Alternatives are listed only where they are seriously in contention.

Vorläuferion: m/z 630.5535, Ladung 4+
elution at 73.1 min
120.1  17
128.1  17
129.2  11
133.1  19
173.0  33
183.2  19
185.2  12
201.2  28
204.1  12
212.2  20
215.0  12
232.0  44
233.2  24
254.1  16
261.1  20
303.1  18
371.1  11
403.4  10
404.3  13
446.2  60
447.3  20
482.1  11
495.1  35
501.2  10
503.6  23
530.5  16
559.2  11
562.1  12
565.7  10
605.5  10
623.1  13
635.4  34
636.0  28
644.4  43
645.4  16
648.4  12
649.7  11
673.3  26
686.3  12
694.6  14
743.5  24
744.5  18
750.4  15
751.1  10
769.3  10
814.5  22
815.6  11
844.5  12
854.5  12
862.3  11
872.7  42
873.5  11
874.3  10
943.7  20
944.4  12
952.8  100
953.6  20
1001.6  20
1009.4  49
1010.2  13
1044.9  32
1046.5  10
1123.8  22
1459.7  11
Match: VTAC[+57.0215]AIC[+57.0215]GSDLHLYDHFIPAMK
Est. probability: 99%
Other possibilities: none close
Molecular formula: C111H171N29O32S3
Error: +1.7 ppm
Intensity explained: 41%
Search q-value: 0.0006
Residues the ladder does not order: V1-T2, G8-H16, P19-K22
Ion assignments:
| m/z | ion |
|---|---|
| 120.1 | immonium F |
| 173.0 | a2 |
| 183.2 | b2-H2O |
| 201.2 | b2 |
| 261.1 | y2-NH3 |
| 446.2 | y4 |
| 447.3 | y4 isotope |
| 559.2 | y5 |
| 605.5 | b16^3 |
| 635.4 | y16^3 |
| 673.3 | y17^3 |
| 750.4 | y19^3 |
| 872.7 | y15^2 |
| 943.7 | y16-H2O^2 |
| 952.8 | y16^2 |
| 1009.4 | y17^2 |
| 1044.9 | y18^2 |

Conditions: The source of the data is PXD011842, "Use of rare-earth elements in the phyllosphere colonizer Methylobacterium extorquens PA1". The sample is from Methylorubrum extorquens PA1. Sample details: strain: PA1; material: bacterial cells; setting: in planta (Arabidopsis thaliana phyllosphere). Proteolysis: trypsin. Instrument: Orbitrap Fusion; fragmentation: HCD. Fragment m/z values are accurate only to about 0.5.